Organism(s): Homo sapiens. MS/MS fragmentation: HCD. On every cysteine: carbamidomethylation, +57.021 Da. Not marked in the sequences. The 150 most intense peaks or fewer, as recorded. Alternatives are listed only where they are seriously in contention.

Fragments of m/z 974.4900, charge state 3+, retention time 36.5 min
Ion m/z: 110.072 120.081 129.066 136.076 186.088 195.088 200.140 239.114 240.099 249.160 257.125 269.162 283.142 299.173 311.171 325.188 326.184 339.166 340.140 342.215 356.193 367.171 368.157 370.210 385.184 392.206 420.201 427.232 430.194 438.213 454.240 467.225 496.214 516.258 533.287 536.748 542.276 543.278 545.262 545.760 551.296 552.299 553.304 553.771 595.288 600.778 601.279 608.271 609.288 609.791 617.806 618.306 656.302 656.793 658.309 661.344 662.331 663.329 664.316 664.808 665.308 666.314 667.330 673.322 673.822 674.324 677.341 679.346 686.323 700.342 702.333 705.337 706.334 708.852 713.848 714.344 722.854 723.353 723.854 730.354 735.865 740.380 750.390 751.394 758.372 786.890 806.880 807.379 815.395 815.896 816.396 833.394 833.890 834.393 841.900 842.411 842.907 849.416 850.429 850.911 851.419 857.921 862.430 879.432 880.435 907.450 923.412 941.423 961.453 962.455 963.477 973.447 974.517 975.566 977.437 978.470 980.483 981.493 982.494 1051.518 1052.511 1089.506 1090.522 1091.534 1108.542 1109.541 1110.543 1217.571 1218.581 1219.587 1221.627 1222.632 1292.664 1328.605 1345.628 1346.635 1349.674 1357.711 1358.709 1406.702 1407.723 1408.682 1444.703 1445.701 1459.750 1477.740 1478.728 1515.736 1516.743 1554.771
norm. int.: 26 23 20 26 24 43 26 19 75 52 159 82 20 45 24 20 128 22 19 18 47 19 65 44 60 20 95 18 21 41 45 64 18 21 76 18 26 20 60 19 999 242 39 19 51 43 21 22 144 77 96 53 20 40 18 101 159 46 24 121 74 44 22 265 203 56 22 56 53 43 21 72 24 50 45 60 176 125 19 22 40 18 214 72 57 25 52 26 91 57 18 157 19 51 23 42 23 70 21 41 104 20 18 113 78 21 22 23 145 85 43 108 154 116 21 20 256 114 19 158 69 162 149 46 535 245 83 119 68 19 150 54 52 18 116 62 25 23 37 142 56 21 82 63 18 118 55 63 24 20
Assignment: LYQHYQQQQQVAGGALGATEAQPQGHL
Est. probability: 99%
Mods: none
Error: +9.1 ppm
From protein: Class A basic helix-loop-helix protein 15 (BHLHA15, Q7RTS1)
Species: Homo sapiens
Neutral mass: 2920.448 Da
What each peak is:
110.072  immonium H
129.066  int(AG)
136.076  immonium Y
186.088  int(QG)
195.088  int(GH)
249.160  a2
257.125  int(QQ)
269.162  y2
283.142  int(PQG)
299.173  int(QVA)
326.184  y3
356.193  int(QQV)
385.184  int(QQQ)
420.201  int(PQGH)
427.232  int(QQVA)
430.194  int(TEAQ)
454.240  y4
536.748  b8-NH3++
542.276  b4
543.278  b4 13C
545.262  b8++
545.760  b8++ 13C
551.296  y5
552.299  y5 13C
553.304  y5 13C2
600.778  b9-NH3++
601.279  b9-NH3++ 13C
609.288  b9++
609.791  b9++ 13C
662.331  y6-NH3
663.329  y6-NH3 13C
664.316  b10-H2O++
664.808  b10-NH3++
665.308  b10-NH3++ 13C
673.322  b10++
673.822  b10++ 13C
674.324  b10++ 13C2
677.341  a5
679.346  y6
705.337  b5
713.848  b11-H2O++
714.344  b11-NH3++
722.854  b11++
723.353  b11++ 13C
723.854  b11++ 13C2
750.390  y7
751.394  y7 13C
758.372  b12++
786.890  b13++
806.880  b14-NH3++
807.379  b14-NH3++ 13C
815.395  b14++
815.896  b14++ 13C
816.396  b14++ 13C2
833.394  b6
834.393  b6 13C
841.900  b15-H2O++
850.911  b15++
879.432  y8
880.435  y8 13C
907.450  b16++
961.453  b7
962.455  b7 13C
980.483  y9
981.493  y9 13C
982.494  y9 13C2
1051.518  y10
1089.506  b8
1090.522  y11-H2O
1091.534  y11-H2O 13C
1108.542  y11
1109.541  y11 13C
1110.543  y11 13C2
1217.571  b9
1218.581  b9 13C
1219.587  b9 13C2
1221.627  y12
1222.632  y12 13C
1292.664  y13
1328.605  b10-NH3
1345.628  b10
1346.635  b10 13C
1349.674  y14
1406.702  y15
1444.703  b11
1445.701  b11 13C
1477.740  y16
1515.736  b12
1516.743  b12 13C